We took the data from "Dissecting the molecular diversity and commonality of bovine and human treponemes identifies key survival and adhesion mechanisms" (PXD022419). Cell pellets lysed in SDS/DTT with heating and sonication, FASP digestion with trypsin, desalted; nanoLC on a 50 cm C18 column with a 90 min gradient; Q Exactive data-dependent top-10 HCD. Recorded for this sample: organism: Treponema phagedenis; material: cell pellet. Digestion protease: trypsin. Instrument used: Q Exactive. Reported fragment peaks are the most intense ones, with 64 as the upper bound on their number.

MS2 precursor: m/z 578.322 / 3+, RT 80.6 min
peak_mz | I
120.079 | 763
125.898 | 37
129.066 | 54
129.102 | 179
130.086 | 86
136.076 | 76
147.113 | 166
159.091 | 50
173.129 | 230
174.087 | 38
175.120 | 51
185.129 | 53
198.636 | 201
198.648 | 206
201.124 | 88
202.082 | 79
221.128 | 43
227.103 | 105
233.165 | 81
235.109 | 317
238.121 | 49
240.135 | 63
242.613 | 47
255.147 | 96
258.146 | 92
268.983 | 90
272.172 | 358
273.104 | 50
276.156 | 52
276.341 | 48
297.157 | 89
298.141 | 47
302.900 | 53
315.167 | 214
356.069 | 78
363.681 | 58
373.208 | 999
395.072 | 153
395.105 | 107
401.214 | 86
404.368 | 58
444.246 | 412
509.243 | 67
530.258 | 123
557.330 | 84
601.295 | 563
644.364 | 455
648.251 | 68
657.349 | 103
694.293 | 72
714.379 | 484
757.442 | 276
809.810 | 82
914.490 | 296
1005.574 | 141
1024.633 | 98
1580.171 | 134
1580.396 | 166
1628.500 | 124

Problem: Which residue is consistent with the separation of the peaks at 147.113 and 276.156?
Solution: Gap 129.043: glutamate (E), residue mass 129.043.

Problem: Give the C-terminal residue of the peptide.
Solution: Residue: lysine (K).

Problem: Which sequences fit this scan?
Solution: NSIAGTLATFLSIAPEK - almost certain

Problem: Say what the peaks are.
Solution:
147.113	y1
276.156	y2
373.208	y3
444.246	y4
557.330	y5
644.364	y6
757.442	y7
1005.574	y9
202.082	b2
315.167	b3
657.349	b7
129.102	y1-H2O
130.086	y1-NH3
258.146	y2-H2O
297.157	b3-H2O
298.141	b3-NH3
174.087	a2
129.066	int. AG
173.129	int. SI-CO
185.129	int. IA
201.124	int. SI
227.103	int. PE
120.079	imm. F
Likely also present: DFSDELITVIAEEPR [z=3] - y1 175.120, y2 272.172, y3 401.214, y4 530.258, y5 601.295, y6 714.379, y8 914.490